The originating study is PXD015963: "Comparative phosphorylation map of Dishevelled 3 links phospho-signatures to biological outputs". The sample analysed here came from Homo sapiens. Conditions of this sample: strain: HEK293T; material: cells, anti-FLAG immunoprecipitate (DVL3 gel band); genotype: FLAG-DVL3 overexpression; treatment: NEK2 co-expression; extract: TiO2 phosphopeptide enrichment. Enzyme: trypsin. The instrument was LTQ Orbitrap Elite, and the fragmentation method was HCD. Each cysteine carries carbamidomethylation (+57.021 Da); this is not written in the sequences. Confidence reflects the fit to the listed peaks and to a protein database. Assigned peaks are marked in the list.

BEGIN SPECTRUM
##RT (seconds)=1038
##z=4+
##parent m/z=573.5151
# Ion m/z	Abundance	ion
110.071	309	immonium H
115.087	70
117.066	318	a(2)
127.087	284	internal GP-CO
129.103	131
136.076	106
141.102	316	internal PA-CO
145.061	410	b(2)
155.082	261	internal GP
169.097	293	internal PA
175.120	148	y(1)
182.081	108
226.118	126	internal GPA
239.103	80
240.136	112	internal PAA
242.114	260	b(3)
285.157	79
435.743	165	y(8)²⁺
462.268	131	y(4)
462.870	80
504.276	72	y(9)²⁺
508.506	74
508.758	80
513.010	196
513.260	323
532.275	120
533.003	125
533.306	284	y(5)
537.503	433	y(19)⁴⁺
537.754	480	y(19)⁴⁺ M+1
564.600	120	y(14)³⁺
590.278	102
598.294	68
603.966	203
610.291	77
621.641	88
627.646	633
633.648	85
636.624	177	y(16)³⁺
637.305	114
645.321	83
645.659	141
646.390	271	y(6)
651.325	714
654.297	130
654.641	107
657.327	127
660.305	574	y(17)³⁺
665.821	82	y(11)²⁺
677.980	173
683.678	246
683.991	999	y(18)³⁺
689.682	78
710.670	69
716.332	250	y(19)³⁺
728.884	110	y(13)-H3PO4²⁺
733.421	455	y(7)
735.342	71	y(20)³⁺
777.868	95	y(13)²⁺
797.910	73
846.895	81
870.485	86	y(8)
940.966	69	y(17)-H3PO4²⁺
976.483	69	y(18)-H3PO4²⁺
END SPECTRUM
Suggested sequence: SGPAASEHSHRS(ph)HHSLASSLR, toss-up, 60%; SGPAASEHS(ph)HRSHHSLASSLR, long shot, 35%
The fragments leave the site open.
Protein's organism: Homo sapiens | Measured neutral mass: 2290.031 Da